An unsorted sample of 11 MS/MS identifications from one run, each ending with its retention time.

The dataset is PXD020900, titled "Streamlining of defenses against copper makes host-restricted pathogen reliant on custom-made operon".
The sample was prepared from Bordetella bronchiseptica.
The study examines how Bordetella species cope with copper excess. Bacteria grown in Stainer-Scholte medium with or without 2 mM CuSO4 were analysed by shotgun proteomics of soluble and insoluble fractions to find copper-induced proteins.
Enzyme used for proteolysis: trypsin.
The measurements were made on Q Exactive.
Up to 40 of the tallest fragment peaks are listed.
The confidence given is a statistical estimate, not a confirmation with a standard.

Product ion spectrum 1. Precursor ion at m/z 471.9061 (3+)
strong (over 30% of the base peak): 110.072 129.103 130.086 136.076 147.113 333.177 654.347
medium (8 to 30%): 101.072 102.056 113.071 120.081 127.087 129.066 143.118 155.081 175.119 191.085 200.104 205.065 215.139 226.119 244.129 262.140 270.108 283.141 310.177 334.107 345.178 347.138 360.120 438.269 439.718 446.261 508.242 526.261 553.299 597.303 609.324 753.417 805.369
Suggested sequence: M[Oxidation]AQATAAVTDKYK
Confidence: 99%
Assigned peaks: 101.072 -> Imm-Q, 129.103 -> y1-H2O, 130.086 -> y1-NH3, 136.076 -> Imm-Y, 147.113 -> y1, 155.081 -> b2-CH4SO, 191.085 -> a2, 226.119 -> int(ATA-H2O), 244.129 -> int(ATA), 283.141 -> b3-CH4SO, 310.177 -> y2, 345.178 -> int(TDK), 347.138 -> b3, 438.269 -> y3, 508.242 -> int(TDKY), 526.261 -> b6-CH4SO, 553.299 -> y4, 597.303 -> b7-CH4SO, 654.347 -> y5, 753.417 -> y6
RT: 48.3 min

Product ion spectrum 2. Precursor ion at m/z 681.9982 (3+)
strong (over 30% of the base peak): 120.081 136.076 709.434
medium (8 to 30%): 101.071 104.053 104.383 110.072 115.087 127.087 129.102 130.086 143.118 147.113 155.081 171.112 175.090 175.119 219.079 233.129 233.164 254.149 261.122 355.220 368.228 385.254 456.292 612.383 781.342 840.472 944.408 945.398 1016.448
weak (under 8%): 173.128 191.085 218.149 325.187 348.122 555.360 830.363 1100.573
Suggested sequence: AMAAGHNQYPYMPGVAPLR
Confidence: 99%
Assigned peaks: 101.071 -> Imm-Q, 104.053 -> Imm-M, 110.072 -> Imm-H, 127.087 -> int(PG-CO), 136.076 -> Imm-Y, 143.118 -> int(VA-CO), 155.081 -> int(PG), 171.112 -> int(VA), 175.090 -> a2, 175.119 -> y1, 233.129 -> int(YP-CO), 254.149 -> int(PGV), 261.122 -> int(YP), 325.187 -> int(PGVA), 355.220 -> y7++, 368.228 -> y3-NH3, 385.254 -> y3, 456.292 -> y4, 555.360 -> y5, 612.383 -> y6, 709.434 -> y7, 781.342 -> b8, 830.363 -> b16++, 840.472 -> y8, 944.408 -> b9
RT: 146.1 min

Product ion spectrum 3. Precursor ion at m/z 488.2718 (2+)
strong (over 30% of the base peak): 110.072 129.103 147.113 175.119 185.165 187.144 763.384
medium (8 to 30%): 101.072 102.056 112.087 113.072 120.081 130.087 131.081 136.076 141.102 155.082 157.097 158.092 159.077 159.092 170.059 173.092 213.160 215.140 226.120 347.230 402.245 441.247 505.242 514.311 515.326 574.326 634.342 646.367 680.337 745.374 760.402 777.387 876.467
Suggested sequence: VLEESASIK
Confidence: 99%
Assigned peaks: 102.056 -> Imm-E, 129.103 -> y1-H2O, 130.087 -> y1-NH3, 147.113 -> y1, 185.165 -> a2, 213.160 -> b2, 347.230 -> y3, 634.342 -> y6, 745.374 -> y7-H2O, 763.384 -> y7, 876.467 -> y8
RT: 64.3 min

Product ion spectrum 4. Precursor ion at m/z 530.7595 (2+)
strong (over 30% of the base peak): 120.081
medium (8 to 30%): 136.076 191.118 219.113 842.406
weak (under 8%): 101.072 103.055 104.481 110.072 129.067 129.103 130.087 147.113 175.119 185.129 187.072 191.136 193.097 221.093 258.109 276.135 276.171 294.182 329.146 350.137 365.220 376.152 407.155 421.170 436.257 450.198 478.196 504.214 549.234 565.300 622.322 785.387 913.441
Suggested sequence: FAGYGEAAFK
Confidence: 99%
Assigned peaks: 101.072 -> int(AG-CO), 120.081 -> Imm-F, 129.067 -> int(AG), 129.103 -> y1-H2O, 130.087 -> y1-NH3, 136.076 -> Imm-Y, 147.113 -> y1, 187.072 -> int(GE), 191.118 -> a2, 193.097 -> int(GY-CO), 219.113 -> b2, 221.093 -> int(GY), 258.109 -> int(GEA), 276.135 -> b3, 276.171 -> y2-H2O, 294.182 -> y2, 329.146 -> int(GEAA), 350.137 -> int(YGE), 365.220 -> y3, 407.155 -> int(GYGE), 421.170 -> int(YGEA), 436.257 -> y4, 565.300 -> y5, 622.322 -> y6, 785.387 -> y7, 842.406 -> y8, 913.441 -> y9
RT: 111.2 min

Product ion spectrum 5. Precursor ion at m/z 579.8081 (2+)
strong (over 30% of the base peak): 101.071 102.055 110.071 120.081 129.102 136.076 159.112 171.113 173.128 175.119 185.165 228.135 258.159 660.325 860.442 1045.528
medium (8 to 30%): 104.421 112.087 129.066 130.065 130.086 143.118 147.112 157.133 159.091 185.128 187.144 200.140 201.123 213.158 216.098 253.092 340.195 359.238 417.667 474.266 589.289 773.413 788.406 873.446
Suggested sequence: IGGASLADDLAR
Confidence: 99%
Assigned peaks: 112.087 -> Imm-R-NH3, 143.118 -> a2, 171.113 -> b2, 175.119 -> y1, 200.140 -> a3, 216.098 -> int(GAS), 228.135 -> b3, 359.238 -> y3, 474.266 -> y4, 589.289 -> y5, 660.325 -> y6, 773.413 -> y7, 860.442 -> y8, 1045.528 -> y11
RT: 124.9 min

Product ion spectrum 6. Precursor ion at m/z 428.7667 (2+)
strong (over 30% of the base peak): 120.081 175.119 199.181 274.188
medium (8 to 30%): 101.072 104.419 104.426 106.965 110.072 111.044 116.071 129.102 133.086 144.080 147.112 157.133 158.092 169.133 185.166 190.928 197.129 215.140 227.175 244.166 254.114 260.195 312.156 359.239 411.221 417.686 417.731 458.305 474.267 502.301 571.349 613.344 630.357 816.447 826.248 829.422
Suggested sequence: LLQLDVR
Confidence: 90%
Assigned peaks: 101.072 -> Imm-Q, 158.092 -> y1-NH3, 175.119 -> y1, 199.181 -> a2, 227.175 -> b2, 274.188 -> y2, 502.301 -> y4, 630.357 -> y5
RT: 121.5 min

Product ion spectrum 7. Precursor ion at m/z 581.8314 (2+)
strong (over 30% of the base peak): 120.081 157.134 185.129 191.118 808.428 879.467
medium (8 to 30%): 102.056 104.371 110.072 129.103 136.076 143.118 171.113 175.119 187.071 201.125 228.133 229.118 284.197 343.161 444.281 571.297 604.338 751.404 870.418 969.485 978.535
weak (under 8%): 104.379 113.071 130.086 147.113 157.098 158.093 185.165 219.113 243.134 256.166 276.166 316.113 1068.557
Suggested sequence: IAVAGFTNLTR
Confidence: 99%
Assigned peaks: 120.081 -> Imm-F, 143.118 -> int(AV-CO), 157.134 -> a2, 158.093 -> y1-NH3, 171.113 -> int(AV), 175.119 -> y1, 185.129 -> b2, 228.133 -> int(NL), 276.166 -> y2, 284.197 -> b3, 604.338 -> y5, 751.404 -> y6, 808.428 -> y7, 879.467 -> y8, 978.535 -> y9
RT: 150.4 min

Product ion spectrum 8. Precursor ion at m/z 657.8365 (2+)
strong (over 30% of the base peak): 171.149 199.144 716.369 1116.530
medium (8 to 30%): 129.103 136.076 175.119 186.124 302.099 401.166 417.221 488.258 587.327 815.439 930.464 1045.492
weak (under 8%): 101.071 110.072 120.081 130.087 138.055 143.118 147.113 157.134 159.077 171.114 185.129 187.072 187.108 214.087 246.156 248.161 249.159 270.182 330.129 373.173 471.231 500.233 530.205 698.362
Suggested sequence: VVADDVEVAGNAR
Confidence: 99%
Assigned peaks: 143.118 -> int(VA-CO), 159.077 -> int(AD-CO), 171.114 -> int(VA), 171.149 -> a2, 175.119 -> y1, 187.072 -> int(AD), 199.144 -> b2, 246.156 -> y2, 270.182 -> b3, 302.099 -> int(ADD), 330.129 -> int(DDV), 401.166 -> int(VADD), 417.221 -> y4, 471.231 -> y5-NH3, 488.258 -> y5, 500.233 -> b5, 587.327 -> y6, 698.362 -> y7-H2O, 716.369 -> y7, 815.439 -> y8, 930.464 -> y9, 1045.492 -> y10, 1116.530 -> y11
RT: 85.8 min

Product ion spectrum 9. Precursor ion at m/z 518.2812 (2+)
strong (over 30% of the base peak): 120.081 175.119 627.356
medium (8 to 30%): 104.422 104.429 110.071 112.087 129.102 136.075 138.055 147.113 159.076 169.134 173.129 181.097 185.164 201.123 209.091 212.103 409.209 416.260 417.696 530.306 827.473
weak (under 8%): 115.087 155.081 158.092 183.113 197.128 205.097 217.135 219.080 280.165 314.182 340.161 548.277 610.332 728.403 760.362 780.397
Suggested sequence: [Gln->pyro-Glu]-QPVTPNQLR
Confidence: 99%
Assigned peaks: 112.087 -> Imm-R-NH3, 158.092 -> y1-NH3, 169.134 -> int(PV-CO), 173.129 -> int(VT-CO), 175.119 -> y1, 181.097 -> a2, 183.113 -> int(VT-H2O), 197.128 -> int(PV), 201.123 -> int(VT), 209.091 -> b2, 212.103 -> int(PN), 280.165 -> a3, 314.182 -> y5++, 340.161 -> int(PNQ), 409.209 -> b4, 416.260 -> y3, 530.306 -> y4, 610.332 -> y5-NH3, 627.356 -> y5, 728.403 -> y6, 827.473 -> y7
RT: 125.1 min

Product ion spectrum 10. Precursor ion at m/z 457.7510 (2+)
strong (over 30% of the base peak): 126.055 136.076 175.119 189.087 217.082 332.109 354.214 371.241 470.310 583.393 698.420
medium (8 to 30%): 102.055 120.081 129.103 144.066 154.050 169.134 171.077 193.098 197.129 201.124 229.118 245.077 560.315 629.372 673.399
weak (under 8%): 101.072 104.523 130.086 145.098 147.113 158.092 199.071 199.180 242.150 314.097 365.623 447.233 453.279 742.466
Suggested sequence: SEDIVPVR
Confidence: 99%
Assigned peaks: 102.055 -> Imm-E, 158.092 -> y1-NH3, 169.134 -> int(VP-CO), 175.119 -> y1, 189.087 -> a2, 197.129 -> int(VP), 199.071 -> b2-H2O, 201.124 -> int(DI-CO), 217.082 -> b2, 229.118 -> int(DI), 245.077 -> int(ED), 314.097 -> b3-H2O, 332.109 -> b3, 354.214 -> y3-NH3, 371.241 -> y3, 453.279 -> y4-NH3, 470.310 -> y4, 583.393 -> y5, 698.420 -> y6
RT: 84.7 min

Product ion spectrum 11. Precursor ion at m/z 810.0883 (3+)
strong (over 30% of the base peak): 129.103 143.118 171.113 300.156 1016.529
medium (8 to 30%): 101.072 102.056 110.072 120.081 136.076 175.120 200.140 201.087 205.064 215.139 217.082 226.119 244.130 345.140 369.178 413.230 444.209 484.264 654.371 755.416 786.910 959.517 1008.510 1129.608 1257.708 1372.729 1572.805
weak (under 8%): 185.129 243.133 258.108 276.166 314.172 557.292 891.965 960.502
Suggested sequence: VAELSEQVAEDKLGGFTGIAHTR
Confidence: 99%
Assigned peaks: 101.072 -> Imm-Q, 102.056 -> Imm-E, 110.072 -> Imm-H, 120.081 -> Imm-F, 143.118 -> a2, 171.113 -> b2, 175.120 -> y1, 185.129 -> int(IA), 201.087 -> int(AE), 215.139 -> int(EL-CO), 217.082 -> int(SE), 243.133 -> int(EL), 244.130 -> int(DK), 258.108 -> int(EQ), 276.166 -> y2, 300.156 -> b3, 314.172 -> int(AEL), 345.140 -> int(SEQ), 413.230 -> y3, 444.209 -> int(SEQV), 484.264 -> y4, 654.371 -> y6, 755.416 -> y7, 786.910 -> y15++, 891.965 -> y17-NH3++, 959.517 -> y9, 1008.510 -> b20++, 1016.529 -> y10, 1129.608 -> y11, 1257.708 -> y12, 1372.729 -> y13, 1572.805 -> y15
RT: 160.3 min